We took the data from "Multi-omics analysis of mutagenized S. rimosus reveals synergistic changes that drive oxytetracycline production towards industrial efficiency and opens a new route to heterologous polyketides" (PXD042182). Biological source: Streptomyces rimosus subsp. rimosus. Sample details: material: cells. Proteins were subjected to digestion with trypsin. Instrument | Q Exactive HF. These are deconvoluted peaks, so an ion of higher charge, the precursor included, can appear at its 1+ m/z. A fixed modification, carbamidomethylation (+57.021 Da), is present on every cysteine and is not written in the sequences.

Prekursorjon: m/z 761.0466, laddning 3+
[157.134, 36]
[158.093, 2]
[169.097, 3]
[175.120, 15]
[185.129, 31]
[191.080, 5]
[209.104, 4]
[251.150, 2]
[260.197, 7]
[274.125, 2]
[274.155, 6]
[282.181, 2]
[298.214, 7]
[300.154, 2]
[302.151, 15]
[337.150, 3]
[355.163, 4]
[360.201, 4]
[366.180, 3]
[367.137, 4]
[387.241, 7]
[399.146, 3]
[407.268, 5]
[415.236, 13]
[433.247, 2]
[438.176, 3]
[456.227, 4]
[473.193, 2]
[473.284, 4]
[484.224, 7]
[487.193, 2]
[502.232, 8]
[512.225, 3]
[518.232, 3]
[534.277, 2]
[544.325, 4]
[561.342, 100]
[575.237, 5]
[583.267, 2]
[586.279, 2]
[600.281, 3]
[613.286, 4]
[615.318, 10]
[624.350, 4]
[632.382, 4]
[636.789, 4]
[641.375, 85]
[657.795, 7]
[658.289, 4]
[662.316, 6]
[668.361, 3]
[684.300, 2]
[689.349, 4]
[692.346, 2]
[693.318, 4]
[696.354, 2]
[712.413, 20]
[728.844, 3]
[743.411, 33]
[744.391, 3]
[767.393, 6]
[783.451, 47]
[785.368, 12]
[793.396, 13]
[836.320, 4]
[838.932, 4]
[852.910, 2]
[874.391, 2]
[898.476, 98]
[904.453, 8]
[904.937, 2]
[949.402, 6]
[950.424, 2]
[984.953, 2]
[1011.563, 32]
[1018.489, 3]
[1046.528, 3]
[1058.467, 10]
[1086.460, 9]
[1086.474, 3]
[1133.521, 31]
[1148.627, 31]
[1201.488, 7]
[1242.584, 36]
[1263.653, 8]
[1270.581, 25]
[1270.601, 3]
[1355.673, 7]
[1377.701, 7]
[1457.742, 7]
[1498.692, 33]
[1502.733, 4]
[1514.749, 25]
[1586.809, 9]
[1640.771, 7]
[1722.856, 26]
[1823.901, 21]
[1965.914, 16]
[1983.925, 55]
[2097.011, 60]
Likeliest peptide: AIICTHAHNDHIDAAPALANR (prob. 0.99)
Mods: only the fixed ones
Formula: C96H153N33O30S
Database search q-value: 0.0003
Measured neutral mass: 2280.118 Da
Assigned peaks:
m/z 157.13: a2
m/z 158.09: y1-NH3
m/z 169.10: internal-AP
m/z 175.12: y1
m/z 185.13: b2
m/z 209.10: internal-HA
m/z 251.15: internal-HI
m/z 274.13: internal-IC
m/z 282.18: internal-PAL
m/z 298.21: b3
m/z 300.15: internal-IDA
m/z 355.16: internal-DAAP
m/z 360.20: y3
m/z 366.18: internal-DHI
m/z 367.14: internal-HND
m/z 399.15: internal-CTH
m/z 438.18: internal-AHND
m/z 473.28: y4
m/z 544.33: y5
m/z 624.35: y6-NH3
m/z 641.38: y6
m/z 668.36: a6
m/z 689.35: y13++
m/z 692.35: b12++
m/z 696.35: b6
m/z 712.41: y7
m/z 767.39: b7
m/z 783.45: y8
m/z 785.37: b14++
m/z 793.40: y15++
m/z 898.48: y9
m/z 904.45: b8
m/z 904.94: b17++
m/z 1011.56: y10
m/z 1018.49: b9
m/z 1133.52: b10
m/z 1148.63: y11
m/z 1242.58: a11
m/z 1263.65: y12
m/z 1270.58: b11
m/z 1377.70: y13
m/z 1498.69: b13
m/z 1514.75: y14
m/z 1640.77: b15
m/z 1722.86: y16
m/z 1823.90: y17
m/z 1965.91: y18-H2O
m/z 1983.93: y18
m/z 2097.01: y19